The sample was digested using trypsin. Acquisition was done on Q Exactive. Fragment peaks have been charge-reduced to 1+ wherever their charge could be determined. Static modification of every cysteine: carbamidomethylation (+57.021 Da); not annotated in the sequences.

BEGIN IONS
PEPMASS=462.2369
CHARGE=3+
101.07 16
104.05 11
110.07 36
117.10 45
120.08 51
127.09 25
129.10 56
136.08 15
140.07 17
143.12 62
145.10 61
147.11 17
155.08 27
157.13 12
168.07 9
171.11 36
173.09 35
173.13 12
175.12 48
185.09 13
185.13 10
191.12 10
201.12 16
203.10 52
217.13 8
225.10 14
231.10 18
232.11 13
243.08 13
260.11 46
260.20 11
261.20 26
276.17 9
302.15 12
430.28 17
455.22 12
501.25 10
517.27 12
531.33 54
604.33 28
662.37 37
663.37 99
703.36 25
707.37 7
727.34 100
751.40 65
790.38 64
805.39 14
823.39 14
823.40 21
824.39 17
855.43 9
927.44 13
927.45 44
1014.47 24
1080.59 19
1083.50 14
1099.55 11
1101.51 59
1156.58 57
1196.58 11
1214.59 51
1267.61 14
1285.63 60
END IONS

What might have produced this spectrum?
{"VALSSHSWNVER": "secure, 99%"}

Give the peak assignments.
m/z 110.07: immonium H
m/z 143.12: a2
m/z 171.11: b2
m/z 175.12: y1
m/z 455.22: y7-H2O++
m/z 517.27: y4
m/z 703.36: y5
m/z 790.38: y6
m/z 927.45: y7
m/z 1014.47: y8
m/z 1083.50: y9-H2O
m/z 1101.51: y9
m/z 1196.58: y10-H2O
m/z 1214.59: y10
m/z 1267.61: y11-H2O
m/z 1285.63: y11